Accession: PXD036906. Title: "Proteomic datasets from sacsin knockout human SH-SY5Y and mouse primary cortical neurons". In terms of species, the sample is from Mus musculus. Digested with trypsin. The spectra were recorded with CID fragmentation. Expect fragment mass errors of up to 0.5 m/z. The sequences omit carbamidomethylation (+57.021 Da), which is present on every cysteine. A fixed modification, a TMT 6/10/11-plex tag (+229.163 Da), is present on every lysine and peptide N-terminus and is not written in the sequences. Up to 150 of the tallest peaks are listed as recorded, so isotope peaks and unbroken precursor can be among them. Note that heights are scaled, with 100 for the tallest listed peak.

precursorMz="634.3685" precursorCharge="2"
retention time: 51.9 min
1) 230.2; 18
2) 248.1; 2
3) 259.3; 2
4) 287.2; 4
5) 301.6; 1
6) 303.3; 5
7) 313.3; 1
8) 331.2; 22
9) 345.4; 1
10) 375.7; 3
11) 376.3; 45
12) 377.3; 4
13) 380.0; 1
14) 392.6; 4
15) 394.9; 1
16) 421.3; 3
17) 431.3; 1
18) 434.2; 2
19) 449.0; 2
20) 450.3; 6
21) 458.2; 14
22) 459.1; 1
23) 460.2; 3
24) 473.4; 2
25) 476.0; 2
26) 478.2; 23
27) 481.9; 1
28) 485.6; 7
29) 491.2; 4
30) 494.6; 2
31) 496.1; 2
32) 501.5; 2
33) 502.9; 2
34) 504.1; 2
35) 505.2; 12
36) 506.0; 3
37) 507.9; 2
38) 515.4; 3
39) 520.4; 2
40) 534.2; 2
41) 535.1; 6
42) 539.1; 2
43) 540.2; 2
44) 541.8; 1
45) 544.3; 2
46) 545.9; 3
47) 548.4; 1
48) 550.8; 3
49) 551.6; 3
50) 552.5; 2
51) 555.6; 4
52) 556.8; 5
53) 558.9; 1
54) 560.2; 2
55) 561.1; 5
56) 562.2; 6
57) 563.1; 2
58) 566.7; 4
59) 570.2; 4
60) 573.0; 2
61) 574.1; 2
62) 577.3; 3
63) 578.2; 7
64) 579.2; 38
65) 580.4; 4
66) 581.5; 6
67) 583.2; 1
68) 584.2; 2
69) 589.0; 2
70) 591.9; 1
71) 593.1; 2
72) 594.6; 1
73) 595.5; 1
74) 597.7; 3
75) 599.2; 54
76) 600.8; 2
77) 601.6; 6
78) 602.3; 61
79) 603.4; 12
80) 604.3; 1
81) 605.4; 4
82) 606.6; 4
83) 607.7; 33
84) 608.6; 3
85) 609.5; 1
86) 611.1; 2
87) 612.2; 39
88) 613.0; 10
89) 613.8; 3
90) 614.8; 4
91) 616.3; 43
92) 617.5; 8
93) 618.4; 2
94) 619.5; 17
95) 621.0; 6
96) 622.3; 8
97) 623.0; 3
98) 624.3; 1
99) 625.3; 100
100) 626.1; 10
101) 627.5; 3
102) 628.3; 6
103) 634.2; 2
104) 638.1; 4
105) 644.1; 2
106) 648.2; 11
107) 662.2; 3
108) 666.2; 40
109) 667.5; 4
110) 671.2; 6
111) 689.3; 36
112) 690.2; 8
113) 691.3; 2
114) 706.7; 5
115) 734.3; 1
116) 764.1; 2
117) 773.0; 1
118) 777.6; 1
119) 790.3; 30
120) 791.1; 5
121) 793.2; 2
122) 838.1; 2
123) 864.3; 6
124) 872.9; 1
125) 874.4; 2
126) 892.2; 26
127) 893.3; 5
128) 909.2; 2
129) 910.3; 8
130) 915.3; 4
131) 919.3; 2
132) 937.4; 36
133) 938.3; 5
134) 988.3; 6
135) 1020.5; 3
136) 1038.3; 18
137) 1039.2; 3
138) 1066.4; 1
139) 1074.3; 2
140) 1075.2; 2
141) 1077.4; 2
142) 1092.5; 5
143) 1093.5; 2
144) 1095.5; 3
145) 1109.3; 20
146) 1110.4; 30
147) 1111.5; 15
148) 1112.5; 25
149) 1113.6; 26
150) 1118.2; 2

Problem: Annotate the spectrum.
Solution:
y1: 376.3
y2: 505.2
y3: 602.3
y4: 689.3
y5: 790.3
y6: 937.4
b1: 331.2
b2: 478.2
b3: 579.2
b4: 666.2
b6: 892.2
b3-H2O: 561.1
b4-H2O: 648.2
b6-H2O: 874.4
a2: 450.3
parent-H2O++: 625.3
y1 M+1: 377.3
y2 M+1: 506.0
y3 M+1: 603.4
y4 M+1: 690.2
y5 M+1: 791.1
b6 M+1: 893.3
y6 M+1: 938.3

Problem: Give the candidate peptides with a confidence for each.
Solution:
- TFTSPEK (confidence 99%)

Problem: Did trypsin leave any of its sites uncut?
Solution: None were missed.

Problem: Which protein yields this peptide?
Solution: SLAIN motif-containing protein 1 (Slain1, Q68FF7), residues 193 to 199.

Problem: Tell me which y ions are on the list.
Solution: y1, y2, y3, y4, y5 and y6.

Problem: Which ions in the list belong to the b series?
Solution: b1, b2, b3, b4 and b6.